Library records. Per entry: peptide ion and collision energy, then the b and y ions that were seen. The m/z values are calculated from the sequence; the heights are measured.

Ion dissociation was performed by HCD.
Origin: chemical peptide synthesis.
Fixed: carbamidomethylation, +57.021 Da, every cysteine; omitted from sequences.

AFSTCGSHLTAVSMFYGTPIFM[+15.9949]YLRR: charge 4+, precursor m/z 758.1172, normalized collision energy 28
175.119, int 0.072 = y1
219.113, int 0.380 = b2
306.145, int 0.067 = b3
478.252, int 0.020 = y11+++
527.275, int 0.035 = y12+++
531.737, int 0.037 = b10++
556.308, int 0.047 = y8++
567.256, int 0.054 = b11++
599.965, int 0.038 = y14+++
606.832, int 0.033 = y9++
616.790, int 0.037 = b12++
635.342, int 0.374 = y10++
660.306, int 0.058 = b13++
716.874, int 0.523 = y11++
790.408, int 0.560 = y12++
821.749, int 0.061 = y21+++
855.928, int 0.214 = y13++
875.092, int 0.162 = y22+++
899.444, int 0.563 = y14++
908.775, int 0.214 = y23+++
937.785, int 1.000 = y24+++
948.979, int 0.108 = y15++
984.497, int 0.112 = y16++
986.808, int 0.043 = y25+++
1035.021, int 0.082 = y17++
1091.563, int 0.063 = y18++
1133.504, int 0.075 = b11
1232.573, int 0.071 = b12

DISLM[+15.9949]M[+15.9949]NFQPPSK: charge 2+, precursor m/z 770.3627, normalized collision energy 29
147.113, int 0.025 = y1
229.118, int 0.072 = b2
234.145, int 0.029 = y2
316.150, int 0.084 = b3
331.198, int 0.121 = y3
428.250, int 1.000 = y4
482.731, int 0.004 = y8++
556.249, int 0.083 = y9++
576.270, int 0.018 = b5
612.791, int 0.032 = y10++
656.307, int 0.021 = y11++
703.377, int 0.036 = y6
712.849, int 0.002 = y12++
723.305, int 0.010 = b6
817.420, int 0.057 = y7
837.348, int 0.010 = b7
964.456, int 0.082 = y8
984.417, int 0.027 = b8
1111.491, int 0.078 = y9
1112.475, int 0.051 = b9
1224.575, int 0.014 = y10
1311.607, int 0.023 = y11

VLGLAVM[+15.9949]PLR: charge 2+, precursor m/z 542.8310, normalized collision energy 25
175.119, int 0.088 = y1
213.160, int 0.437 = b2
270.181, int 0.265 = b3
288.203, int 0.023 = y2
316.183, int 0.028 = y5++
351.702, int 0.043 = y6++
383.265, int 0.083 = b4
385.256, int 0.326 = y3
408.244, int 0.045 = y7++
436.755, int 0.066 = y8++
454.302, int 0.117 = b5
493.297, int 0.133 = y9++
532.291, int 0.213 = y4
553.371, int 0.028 = b6
631.360, int 0.325 = y5
702.397, int 0.536 = y6
815.481, int 0.054 = y7
872.502, int 1.000 = y8
985.586, int 0.045 = y9

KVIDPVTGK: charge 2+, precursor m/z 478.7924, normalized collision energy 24
147.113, int 0.139 = y1
204.134, int 0.077 = y2
228.171, int 0.165 = b2
305.182, int 0.134 = y3
341.255, int 0.058 = b3
456.282, int 0.432 = b4
501.303, int 0.663 = y5
616.330, int 0.216 = y6
652.403, int 0.086 = b6
729.414, int 1.000 = y7
753.451, int 0.055 = b7
810.472, int 0.095 = b8
828.483, int 0.760 = y8

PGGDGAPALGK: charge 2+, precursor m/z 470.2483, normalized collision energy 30
147.113, int 0.151 = y1
155.081, int 0.365 = b2
204.134, int 0.435 = y2
212.103, int 0.161 = b3
243.158, int 0.009 = y5++
317.218, int 0.191 = y3
327.130, int 0.400 = b4
384.151, int 0.042 = b5
388.255, int 0.038 = y4
455.188, int 0.244 = b6
485.308, int 0.611 = y5
552.241, int 0.029 = b7
556.345, int 0.059 = y6
613.367, int 0.317 = y7
623.278, int 0.206 = b8
728.394, int 0.116 = y8
736.362, int 0.081 = b9
785.415, int 0.382 = y9
793.384, int 0.026 = b10
842.437, int 1.000 = y10

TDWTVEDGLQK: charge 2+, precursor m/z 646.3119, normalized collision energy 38
147.113, int 0.353 = y1
217.082, int 1.000 = b2
275.171, int 0.332 = y2
388.255, int 0.121 = y3
403.161, int 0.122 = b3
445.277, int 0.577 = y4
560.304, int 0.375 = y5
689.346, int 0.516 = y6
788.415, int 0.439 = y7
889.463, int 0.472 = y8

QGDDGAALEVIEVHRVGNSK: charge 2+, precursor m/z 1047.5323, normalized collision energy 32
301.114, int 0.243 = b3
405.209, int 0.260 = y4
660.379, int 0.279 = y6
797.438, int 0.736 = y7
839.965, int 0.898 = y16++
896.506, int 0.676 = y8
897.479, int 0.334 = y17++
983.503, int 0.387 = y19++
1025.549, int 0.730 = y9
1138.633, int 1.000 = y10
1237.701, int 0.565 = y11
1366.744, int 0.582 = y12
1479.828, int 0.688 = y13
1550.865, int 0.350 = y14

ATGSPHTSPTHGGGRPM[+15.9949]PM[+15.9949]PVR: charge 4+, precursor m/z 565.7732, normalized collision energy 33
173.092, int 0.345 = b2
175.119, int 0.104 = y1
317.146, int 0.092 = b4
441.885, int 0.256 = y12+++
507.919, int 0.061 = y14+++
536.929, int 0.097 = y15+++
537.752, int 0.060 = b11++
551.257, int 0.086 = b6
566.263, int 1.000 = b12++
570.612, int 0.125 = y16+++
593.795, int 0.463 = y11++
616.298, int 0.142 = y17+++
648.649, int 0.556 = y18+++
662.324, int 0.144 = y12++
696.667, int 0.241 = y20+++
730.349, int 0.145 = y21+++
761.374, int 0.194 = y14++
762.364, int 0.074 = y6
804.890, int 0.146 = y15++
855.414, int 0.239 = y16++
937.437, int 0.099 = b10

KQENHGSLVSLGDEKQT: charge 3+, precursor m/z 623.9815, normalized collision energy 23
120.066, int 0.290 = y1
248.124, int 0.158 = y2
347.667, int 0.042 = b6++
391.183, int 0.170 = b7++
439.217, int 0.111 = y8++
447.725, int 0.445 = b8++
488.751, int 0.114 = y9++
497.259, int 1.000 = b9++
500.246, int 0.062 = b4
505.262, int 0.110 = y4
540.775, int 0.466 = b10++
588.809, int 0.206 = y11++
597.317, int 0.503 = b11++
617.320, int 0.200 = y12++
620.289, int 0.088 = y5
625.828, int 0.217 = b12++
637.305, int 0.065 = b5
677.310, int 0.690 = y6
683.341, int 0.221 = b13++
747.863, int 0.152 = b14++
781.359, int 0.059 = b7
790.394, int 0.224 = y7
807.392, int 0.074 = y15++
811.910, int 0.376 = b15++
871.421, int 0.075 = y16++
875.940, int 0.205 = b16++
877.426, int 0.539 = y8
894.443, int 0.117 = b8
976.495, int 0.119 = y9
993.511, int 0.110 = b9

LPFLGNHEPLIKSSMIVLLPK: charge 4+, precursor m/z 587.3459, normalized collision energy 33
147.113, int 0.135 = y1
211.144, int 0.124 = b2
244.166, int 1.000 = y2
357.250, int 0.159 = y3
358.213, int 0.112 = b3
454.735, int 0.023 = b8++
470.334, int 0.110 = y4
503.261, int 0.040 = b9++
558.346, int 0.065 = y10++
569.402, int 0.126 = y5
626.029, int 0.061 = y17+++
682.486, int 0.101 = y6
701.739, int 0.069 = b19+++
745.097, int 0.084 = y20+++
832.945, int 0.052 = b15++
889.487, int 0.052 = b16++
900.559, int 0.063 = y8
938.540, int 0.257 = y17++
939.021, int 0.335 = b17++
987.591, int 0.198 = y9
1005.515, int 0.100 = b9
1115.686, int 0.049 = y10

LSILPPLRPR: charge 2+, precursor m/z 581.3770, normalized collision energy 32
175.119, int 0.368 = y1
201.123, int 0.448 = b2
272.172, int 0.176 = y2
314.207, int 0.509 = b3
319.708, int 0.045 = y5++
368.235, int 0.932 = y6++
424.777, int 0.147 = y7++
427.292, int 0.069 = b4
481.319, int 0.039 = y8++
524.835, int 0.044 = y9++
541.357, int 0.017 = y4
621.397, int 0.063 = b6
638.410, int 0.194 = y5
735.462, int 1.000 = y6
848.547, int 0.083 = y7
890.582, int 0.016 = b8

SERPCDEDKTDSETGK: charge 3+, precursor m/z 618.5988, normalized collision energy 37
204.134, int 0.559 = y2
217.082, int 0.423 = b2
305.182, int 0.422 = y3
373.183, int 0.567 = b3
521.257, int 0.343 = y5
636.284, int 0.618 = y6
667.270, int 0.345 = b11++
737.331, int 0.951 = y7
745.293, int 1.000 = b6
874.336, int 0.342 = b7
989.363, int 0.803 = b8

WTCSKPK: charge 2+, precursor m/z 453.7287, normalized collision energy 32
147.113, int 0.272 = y1
244.166, int 0.606 = y2
288.134, int 0.140 = b2
310.165, int 0.025 = y5++
360.689, int 0.069 = y6++
372.261, int 0.097 = y3
459.293, int 0.209 = y4
619.323, int 0.880 = y5
720.371, int 1.000 = y6